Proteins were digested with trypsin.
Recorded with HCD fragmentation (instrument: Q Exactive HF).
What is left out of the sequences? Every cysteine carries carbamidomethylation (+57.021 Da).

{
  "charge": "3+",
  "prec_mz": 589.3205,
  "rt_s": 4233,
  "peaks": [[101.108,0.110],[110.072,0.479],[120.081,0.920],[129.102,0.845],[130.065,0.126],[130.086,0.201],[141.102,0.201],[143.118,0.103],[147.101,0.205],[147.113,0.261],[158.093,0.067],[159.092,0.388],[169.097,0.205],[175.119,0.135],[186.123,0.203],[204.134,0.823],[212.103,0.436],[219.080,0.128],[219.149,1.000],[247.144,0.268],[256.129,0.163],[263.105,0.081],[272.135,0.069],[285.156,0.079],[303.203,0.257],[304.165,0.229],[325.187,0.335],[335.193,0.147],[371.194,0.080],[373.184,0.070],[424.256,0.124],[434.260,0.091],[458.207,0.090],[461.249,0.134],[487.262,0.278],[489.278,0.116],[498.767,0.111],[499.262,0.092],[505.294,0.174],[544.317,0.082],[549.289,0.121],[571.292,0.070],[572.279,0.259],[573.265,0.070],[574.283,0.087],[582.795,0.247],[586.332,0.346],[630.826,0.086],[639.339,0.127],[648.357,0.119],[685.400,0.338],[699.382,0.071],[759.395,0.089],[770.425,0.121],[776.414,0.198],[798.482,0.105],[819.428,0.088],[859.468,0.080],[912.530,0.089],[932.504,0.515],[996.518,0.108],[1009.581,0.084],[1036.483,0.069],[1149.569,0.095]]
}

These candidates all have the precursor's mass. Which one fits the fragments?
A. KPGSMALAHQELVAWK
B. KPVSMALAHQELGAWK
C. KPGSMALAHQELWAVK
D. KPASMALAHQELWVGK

D - KPASMALAHQELWVGK. In terms of matched b and y ions, the counts are 3 for A, 3 for B, 3 for C and 12 for D.

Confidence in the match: firm, 99%
Identified fragments:
- a1, 101.11
- imm(H), 110.07
- y1-H2O, 129.10
- y1-NH3, 130.09
- y1, 147.11
- imm(W), 159.09
- y2-H2O, 186.12
- y2, 204.13
- int PAS, 256.13
- y3, 303.20
- int QEL, 371.19
- int PASMA, 458.21
- y4, 489.28
- y8²⁺, 498.77
- int PASMAL, 571.29
- b11-NH3²⁺, 574.28
- b11²⁺, 582.80
- b12-NH3²⁺, 630.83
- b12²⁺, 639.34
- b7, 699.38
- b8, 770.43
- y15²⁺, 819.43
- y7, 859.47
- y8, 996.52
Probable second peptide in the scan: FVGVQVDVTSK, charge 2, m/z 589.83; its peaks: b2 247.14, b3 304.17, y3 335.19, y4 434.26, y5 549.29, y6 648.36, y7 776.41, y9 932.50